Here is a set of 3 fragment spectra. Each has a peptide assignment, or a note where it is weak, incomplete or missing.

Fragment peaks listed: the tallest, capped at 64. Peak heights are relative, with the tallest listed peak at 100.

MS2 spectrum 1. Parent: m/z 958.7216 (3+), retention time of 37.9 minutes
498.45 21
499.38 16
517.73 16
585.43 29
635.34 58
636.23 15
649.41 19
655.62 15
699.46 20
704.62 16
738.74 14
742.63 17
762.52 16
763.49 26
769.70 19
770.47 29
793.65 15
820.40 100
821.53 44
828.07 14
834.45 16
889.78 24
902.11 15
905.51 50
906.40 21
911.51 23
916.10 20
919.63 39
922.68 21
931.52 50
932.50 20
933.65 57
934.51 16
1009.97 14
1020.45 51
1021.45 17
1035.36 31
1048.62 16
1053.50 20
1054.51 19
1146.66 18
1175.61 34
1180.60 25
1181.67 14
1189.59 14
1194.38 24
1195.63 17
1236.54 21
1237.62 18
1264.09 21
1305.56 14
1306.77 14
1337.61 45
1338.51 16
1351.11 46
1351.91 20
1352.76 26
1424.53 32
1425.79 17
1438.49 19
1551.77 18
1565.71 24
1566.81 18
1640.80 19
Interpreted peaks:
498.45 → y3
585.43 → b5
635.34 → y4
636.23 → y4+i
655.62 → y10^2
699.46 → b6
762.52 → y12^2
763.49 → y5
770.47 → b7
820.40 → y6
821.53 → y6+i
933.65 → b8
934.51 → b8+i
1020.45 → y8
1021.45 → y8+i
1180.60 → y9
1181.67 → y9+i
1236.54 → b10
1237.62 → b10+i
1424.53 → y11
1565.71 → b13
1566.81 → b13+i
Hits:
1. ALREDNAYC[Propionamide]EDVDEC[Carbamidomethyl]AEGQHYC[Carbamidomethyl]R	more likely than not

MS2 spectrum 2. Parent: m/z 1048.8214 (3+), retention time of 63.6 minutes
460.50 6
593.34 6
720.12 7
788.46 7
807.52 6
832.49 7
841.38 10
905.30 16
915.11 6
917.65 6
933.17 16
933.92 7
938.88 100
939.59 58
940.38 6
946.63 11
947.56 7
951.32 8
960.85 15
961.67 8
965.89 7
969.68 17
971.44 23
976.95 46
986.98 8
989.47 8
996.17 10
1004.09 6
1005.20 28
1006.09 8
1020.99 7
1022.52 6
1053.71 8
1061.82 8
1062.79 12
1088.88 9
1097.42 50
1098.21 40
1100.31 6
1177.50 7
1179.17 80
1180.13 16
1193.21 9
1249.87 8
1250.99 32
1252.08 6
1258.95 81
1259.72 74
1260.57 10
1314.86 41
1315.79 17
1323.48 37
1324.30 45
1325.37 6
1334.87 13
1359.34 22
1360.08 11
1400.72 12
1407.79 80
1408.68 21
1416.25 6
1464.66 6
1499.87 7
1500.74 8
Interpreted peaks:
841.38 → y14^2
905.30 → y15^2
938.88 → y24^3
946.63 → y8
947.56 → y8+i
951.32 → b8
965.89 → b17-H2O^2
969.68 → y16^2
976.95 → y25^3
996.17 → y17-H2O^2
1005.20 → y17^2
1022.52 → b9
1097.42 → y19^2
1100.31 → b19^2
1179.17 → y20^2
1258.95 → y21^2
1323.48 → y22^2
1359.34 → y23^2
1400.72 → b24^2
1407.79 → y24^2
1499.87 → b26^2
Hits:
1. TDNPAEC[Carbamidomethyl]YANAQEQLN[Deamidated]QHIKETQDVVK	less likely
2. TDNPAEC[Carbamidomethyl]YANAQEQLNQHIKETQ[Deamidated]DVVK	less likely
3. TDNPAEC[Carbamidomethyl]YANAQEQ[Deamidated]LNQHIKETQDVVK	less likely
4. TDNPAEC[Carbamidomethyl]YANAQEQLNQ[Deamidated]HIKETQDVVK	less likely

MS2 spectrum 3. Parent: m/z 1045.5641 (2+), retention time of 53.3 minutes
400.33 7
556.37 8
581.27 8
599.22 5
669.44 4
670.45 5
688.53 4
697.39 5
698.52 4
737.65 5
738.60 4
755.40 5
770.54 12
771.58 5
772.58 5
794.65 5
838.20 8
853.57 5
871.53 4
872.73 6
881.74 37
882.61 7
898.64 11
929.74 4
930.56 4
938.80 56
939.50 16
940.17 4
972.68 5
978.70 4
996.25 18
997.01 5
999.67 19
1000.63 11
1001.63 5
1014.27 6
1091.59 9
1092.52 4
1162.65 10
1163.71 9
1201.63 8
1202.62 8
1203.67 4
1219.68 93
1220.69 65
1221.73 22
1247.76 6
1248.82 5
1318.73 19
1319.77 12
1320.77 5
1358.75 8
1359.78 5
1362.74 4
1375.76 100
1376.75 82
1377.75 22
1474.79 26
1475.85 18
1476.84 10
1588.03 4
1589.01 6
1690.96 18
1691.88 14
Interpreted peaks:
400.33 → y4
556.37 → y5
599.22 → b6-NH3
669.44 → y6
688.53 → y13^2
697.39 → b7-H2O
755.40 → b8-NH3
770.54 → y7
771.58 → y7+i
794.65 → y15^2
838.20 → y16^2
853.57 → b9-H2O
871.53 → b9
881.74 → y17^2
898.64 → y8
938.80 → y18^2
996.25 → y19^2
999.67 → y9
1000.63 → y9+i
1091.59 → b11
1092.52 → b11+i
1162.65 → y10
1163.71 → y10+i
1201.63 → y11-H2O
1219.68 → y11
1220.69 → y11+i
1318.73 → y12
1319.77 → y12+i
1358.75 → y13-NH3
1359.78 → y13-NH3+i
1375.76 → y13
1376.75 → y13+i
1474.79 → y14
1475.85 → y14+i
1588.03 → y15
1690.96 → b16
1691.88 → b16+i
Hits:
1. VNN[Deamidated]SSLVGVGYTQTLRPGVK	more likely than not
2. VN[Deamidated]NSSLVGVGYTQTLRPGVK	less likely

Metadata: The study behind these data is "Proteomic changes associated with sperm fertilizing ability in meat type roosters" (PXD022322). The sample is from Gallus gallus. Sperm proteins separated by SDS-PAGE, gel slices reduced, alkylated, trypsin digested; nanoLC (C18, 90 min gradient) on LTQ Orbitrap Velos, positive DDA, CID, triplicate injections. Recorded for this sample: material: spermatozoa. Proteins were digested with trypsin. Instrument of acquisition: LTQ Orbitrap Velos. MS2 resolution: low (0.5 m/z tolerance).